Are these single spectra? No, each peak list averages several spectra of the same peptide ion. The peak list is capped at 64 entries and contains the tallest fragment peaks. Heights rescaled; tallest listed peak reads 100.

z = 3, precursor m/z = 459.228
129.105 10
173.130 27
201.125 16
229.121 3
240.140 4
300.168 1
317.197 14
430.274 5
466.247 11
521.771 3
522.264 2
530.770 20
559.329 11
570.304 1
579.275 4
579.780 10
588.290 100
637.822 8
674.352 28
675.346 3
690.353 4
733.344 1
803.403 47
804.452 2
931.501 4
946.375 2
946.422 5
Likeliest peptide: TVDEKEDELAAR
Confidence in the match: secure, 99%
Calculated monoisotopic mass: 1374.6627 Da | Intensity explained: 92% | Cleavages seen: 9 of 11 | Residues whose order the peaks leave open: A10-R12
Assigned peaks: y3 +AAR at 317.197, y4 +L at 430.274, y5 +E at 559.329, y6 +D at 674.352, y7 +E at 803.403, y8 +K at 931.501, y8^2 at 466.247, y9^2 +E at 530.770, y10^2 +D at 588.290, y11^2 +V at 637.822, b2 +TV at 201.125, b8 at 946.422, y3-NH3 at 300.168, y9-H2O^2 at 521.771, y9-NH3^2 at 522.264, y10-H2O^2 at 579.275, y10-NH3^2 at 579.780, a2 at 173.130, y6+i at 675.346

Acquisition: This one is from Zea mays. Tandem mass spectra were obtained by CID.